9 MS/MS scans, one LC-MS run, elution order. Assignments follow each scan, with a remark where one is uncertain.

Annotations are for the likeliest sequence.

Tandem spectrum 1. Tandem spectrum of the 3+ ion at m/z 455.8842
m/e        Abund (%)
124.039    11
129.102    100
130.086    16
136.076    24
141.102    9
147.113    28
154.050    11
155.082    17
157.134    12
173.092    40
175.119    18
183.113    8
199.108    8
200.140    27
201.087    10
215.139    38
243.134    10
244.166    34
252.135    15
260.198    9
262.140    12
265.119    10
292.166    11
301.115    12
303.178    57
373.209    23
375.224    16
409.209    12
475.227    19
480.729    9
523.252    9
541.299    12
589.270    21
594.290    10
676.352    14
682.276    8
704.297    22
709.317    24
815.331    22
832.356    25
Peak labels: imm(Y) 136.08; y1 175.12; a2 215.14; b2 243.13; int GDAG 301.12; y3 303.18; y5 475.23; y9 2+ 480.73; y6 589.27; y7 704.30; y8-NH3 815.33; y8 832.36
Rank 1: LEYKQN[+0.9840]NGDAGR [0.85]; or LEYKQNN[+0.9840]GDAGR [0.10]
The fragments leave the site open.

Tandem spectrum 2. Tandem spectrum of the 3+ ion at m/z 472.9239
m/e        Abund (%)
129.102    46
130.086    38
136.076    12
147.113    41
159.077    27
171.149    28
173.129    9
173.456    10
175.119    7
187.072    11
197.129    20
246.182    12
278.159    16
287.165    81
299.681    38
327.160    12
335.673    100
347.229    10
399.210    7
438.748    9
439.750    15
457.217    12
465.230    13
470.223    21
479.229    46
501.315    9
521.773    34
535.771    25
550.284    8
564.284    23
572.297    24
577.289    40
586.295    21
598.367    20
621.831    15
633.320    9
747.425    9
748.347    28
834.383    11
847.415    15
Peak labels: y1-H2O 129.10; y1-NH3 130.09; y1 147.11; int GT 159.08; int EG 187.07; y2 246.18; b5 2+ 278.16; b6-NH3 2+ 327.16; b6 2+ 335.67; y3 347.23; b4 399.21; int NARN[+0.9840] 457.22; b9-H2O 2+ 470.22; b9 2+ 479.23; b10 2+ 535.77; b11-H2O 2+ 577.29; b11 2+ 586.30; y12-H2O 2+ 621.83; y7 747.43
Rank 1: RGNARN[+0.9840]EGTITVK [0.90]

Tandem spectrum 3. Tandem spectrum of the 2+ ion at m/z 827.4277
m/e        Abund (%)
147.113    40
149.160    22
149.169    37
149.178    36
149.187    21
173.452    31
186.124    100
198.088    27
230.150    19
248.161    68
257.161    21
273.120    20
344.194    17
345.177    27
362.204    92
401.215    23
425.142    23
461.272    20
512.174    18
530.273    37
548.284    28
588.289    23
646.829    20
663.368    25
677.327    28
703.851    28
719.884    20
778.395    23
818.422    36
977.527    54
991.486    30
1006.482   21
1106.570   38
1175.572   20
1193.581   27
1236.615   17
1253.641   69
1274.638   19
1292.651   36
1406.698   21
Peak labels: y1 147.11; int GK 186.12; b3-H2O 198.09; y2-H2O 230.15; y2 248.16; int AGK 257.16; b4 273.12; y3-H2O 344.19; y3-NH3 345.18; y3 362.20; b5 401.22; y4 461.27; b6-H2O 530.27; b6 548.28; b12-H2O 2+ 588.29; b13 2+ 646.83; y6 663.37; b7 677.33; b14 2+ 703.85; y13 2+ 719.88; y7 778.40; parent-H2O 2+ 818.42; y9 977.53; b10 991.49; y10 1106.57; b12-H2O 1175.57; b12 1193.58; y11-NH3 1236.62; y11 1253.64; b13-H2O 1274.64; b13 1292.65; b14 1406.70
Rank 1: GSAGKFEGK[+14.0157]DTTVNTK [0.85]

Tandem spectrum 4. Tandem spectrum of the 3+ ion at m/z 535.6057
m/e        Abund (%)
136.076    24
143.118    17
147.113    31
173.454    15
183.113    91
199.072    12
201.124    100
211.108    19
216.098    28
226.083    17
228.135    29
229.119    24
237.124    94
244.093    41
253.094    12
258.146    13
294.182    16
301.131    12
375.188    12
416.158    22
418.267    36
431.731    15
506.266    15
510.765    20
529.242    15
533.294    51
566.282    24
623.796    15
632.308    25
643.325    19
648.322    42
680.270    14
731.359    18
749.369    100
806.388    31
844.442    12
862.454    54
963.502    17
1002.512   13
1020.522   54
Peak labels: y1 147.11; a2 201.12; b2-H2O 211.11; int NE-CO 216.10; int NE-H2O 226.08; int IN 228.14; b2 229.12; int NE 244.09; y2-H2O 258.15; y6 2+ 375.19; y3 418.27; y7 2+ 431.73; y9 2+ 510.77; y4 533.29; y10-H2O 2+ 566.28; y11-NH3 2+ 623.80; y11 2+ 632.31; y5 648.32; y6-H2O 731.36; y6 749.37; y7-H2O 844.44; y7 862.45; y8 963.50; y9-H2O 1002.51; y9 1020.52
Rank 1: EVINEGTLTDDK[+14.0157]EK [0.85]

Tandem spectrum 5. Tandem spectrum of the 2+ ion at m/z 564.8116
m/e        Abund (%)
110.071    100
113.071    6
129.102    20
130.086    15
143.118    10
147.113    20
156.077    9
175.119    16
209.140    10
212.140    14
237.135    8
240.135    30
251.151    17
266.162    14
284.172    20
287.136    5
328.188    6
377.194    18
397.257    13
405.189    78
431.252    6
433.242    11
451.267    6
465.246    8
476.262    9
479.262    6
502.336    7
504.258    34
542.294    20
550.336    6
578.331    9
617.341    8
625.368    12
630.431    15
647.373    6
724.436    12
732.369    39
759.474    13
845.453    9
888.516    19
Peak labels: imm(H) 110.07; y1-H2O 129.10; y1-NH3 130.09; y1 147.11; int HV-CO 209.14; int HV 237.14; a3 240.14; int IH 251.15; y2-H2O 266.16; y2 284.17; int VID 328.19; a4 377.19; y3 397.26; b4 405.19; y7 2+ 431.25; int HVID 465.25; a5 476.26; int IDLH 479.26; b5 504.26; b6 617.34; y5 625.37; y6 724.44; b7 732.37; b8 845.45
Rank 1: N[-17.0265]GIHVIDLHK [0.70]

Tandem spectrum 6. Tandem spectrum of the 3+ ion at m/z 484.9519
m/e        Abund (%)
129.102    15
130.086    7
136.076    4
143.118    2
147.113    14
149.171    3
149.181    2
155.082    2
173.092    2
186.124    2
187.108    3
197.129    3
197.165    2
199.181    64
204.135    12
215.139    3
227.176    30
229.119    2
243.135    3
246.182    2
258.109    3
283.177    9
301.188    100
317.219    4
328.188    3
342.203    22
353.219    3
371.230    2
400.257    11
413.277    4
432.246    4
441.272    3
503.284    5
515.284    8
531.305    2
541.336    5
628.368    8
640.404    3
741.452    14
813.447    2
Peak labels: y1-H2O 129.10; y1-NH3 130.09; y1 147.11; y2 246.18; y3 317.22; b3-H2O 353.22; b3 371.23; y4 432.25; y5 503.28; b5 541.34; b6 640.40; y8 813.45
Rank 1: KLEIGVNT[-18.0106]LADAVK [0.40]

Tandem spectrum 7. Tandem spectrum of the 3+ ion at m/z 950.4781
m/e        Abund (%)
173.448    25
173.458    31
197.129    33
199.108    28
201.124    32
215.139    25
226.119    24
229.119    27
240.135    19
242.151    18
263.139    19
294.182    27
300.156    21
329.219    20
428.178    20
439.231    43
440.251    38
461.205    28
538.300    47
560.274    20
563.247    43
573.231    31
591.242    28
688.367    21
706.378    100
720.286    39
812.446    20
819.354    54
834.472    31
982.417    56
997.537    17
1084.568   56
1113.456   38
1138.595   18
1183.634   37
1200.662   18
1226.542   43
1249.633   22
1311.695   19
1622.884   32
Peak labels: a2 201.12; b2 229.12; y8 2+ 439.23; b4-H2O 461.21
Rank 1: IDYSGNKSTALATDFGQVTNETSGTIR selected as M+3 [0.40]

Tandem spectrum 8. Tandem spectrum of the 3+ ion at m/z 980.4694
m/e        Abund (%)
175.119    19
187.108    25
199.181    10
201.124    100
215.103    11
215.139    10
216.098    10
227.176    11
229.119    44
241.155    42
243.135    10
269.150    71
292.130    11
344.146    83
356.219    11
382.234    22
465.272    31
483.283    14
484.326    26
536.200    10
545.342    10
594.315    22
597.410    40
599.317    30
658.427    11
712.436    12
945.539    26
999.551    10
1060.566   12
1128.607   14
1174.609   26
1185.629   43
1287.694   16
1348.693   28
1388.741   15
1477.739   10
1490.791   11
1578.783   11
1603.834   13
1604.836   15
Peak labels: a2 201.12; b2 229.12; b3 344.15; int ELL 356.22; int EDYQ 536.20; y4 545.34; y5 658.43; y8 945.54; y9 1060.57; y10 1174.61; y11 1287.69; y12 1388.74; y14 1603.83; y14 isotope 1604.84
Rank 1: DIDVEDYQEDINTTLNDSAELLERK selected as M+1 [0.90]

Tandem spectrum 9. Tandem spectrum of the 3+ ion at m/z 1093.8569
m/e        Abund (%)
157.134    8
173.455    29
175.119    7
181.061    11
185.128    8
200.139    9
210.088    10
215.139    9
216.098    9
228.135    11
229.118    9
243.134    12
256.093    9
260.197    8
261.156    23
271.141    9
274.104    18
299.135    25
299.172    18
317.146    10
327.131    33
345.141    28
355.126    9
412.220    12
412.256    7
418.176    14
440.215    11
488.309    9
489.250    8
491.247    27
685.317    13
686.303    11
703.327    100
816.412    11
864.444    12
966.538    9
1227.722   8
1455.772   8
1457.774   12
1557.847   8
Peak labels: int AI-CO 157.13; int AI 185.13; int IE-CO 215.14; int SGA 216.10; int DI 229.12; int IE 243.13; b3-H2O 256.09; y2 261.16; b3 274.10; a4 317.15; b4-H2O 327.13; b4 345.14; b5-H2O 440.22; y4 491.25; y6-H2O 685.32; y6-NH3 686.30; y6 703.33; y7 816.41
Rank 1: ESGAIEQDADIVAFLYREEYYIPDTENK selected as M+1 [0.60]

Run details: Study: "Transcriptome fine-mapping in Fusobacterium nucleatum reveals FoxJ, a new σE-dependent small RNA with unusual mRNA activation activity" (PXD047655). The sample was taken from Fusobacterium nucleatum subsp. nucleatum ATCC 23726. Enzyme: trypsin. Fragmentation by HCD; spectra measured on Orbitrap Fusion.